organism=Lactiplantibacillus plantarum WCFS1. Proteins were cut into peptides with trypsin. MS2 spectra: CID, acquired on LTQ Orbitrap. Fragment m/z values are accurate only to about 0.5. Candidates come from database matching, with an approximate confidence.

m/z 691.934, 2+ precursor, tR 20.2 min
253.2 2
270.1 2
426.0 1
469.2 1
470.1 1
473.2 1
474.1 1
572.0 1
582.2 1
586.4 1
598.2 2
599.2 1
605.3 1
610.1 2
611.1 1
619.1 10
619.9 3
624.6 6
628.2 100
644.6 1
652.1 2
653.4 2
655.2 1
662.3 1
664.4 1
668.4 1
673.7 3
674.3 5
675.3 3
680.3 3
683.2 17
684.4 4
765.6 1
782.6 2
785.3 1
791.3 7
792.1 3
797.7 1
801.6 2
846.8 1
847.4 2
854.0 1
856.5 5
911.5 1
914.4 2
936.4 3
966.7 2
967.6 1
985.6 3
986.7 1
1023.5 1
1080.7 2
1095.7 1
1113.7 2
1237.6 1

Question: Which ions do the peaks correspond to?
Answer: 801.6: y7 | 985.6: y9 | 1113.7: y10 | 619.1: b11^2 | 253.2: b2-NH3 | 683.2: parent-H2O^2 | 986.7: y9 M+1

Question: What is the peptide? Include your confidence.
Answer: IRQALSLAINRK, probability 99%

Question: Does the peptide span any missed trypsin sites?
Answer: No cut occurred after R2 and R11, so the count is 2.

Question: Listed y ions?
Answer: y7, y9 and y10.

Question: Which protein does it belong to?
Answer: Oligopeptide ABC transporter, substrate binding protein (oppA, F9UN51), residues 313 to 324.

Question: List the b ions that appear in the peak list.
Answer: b11.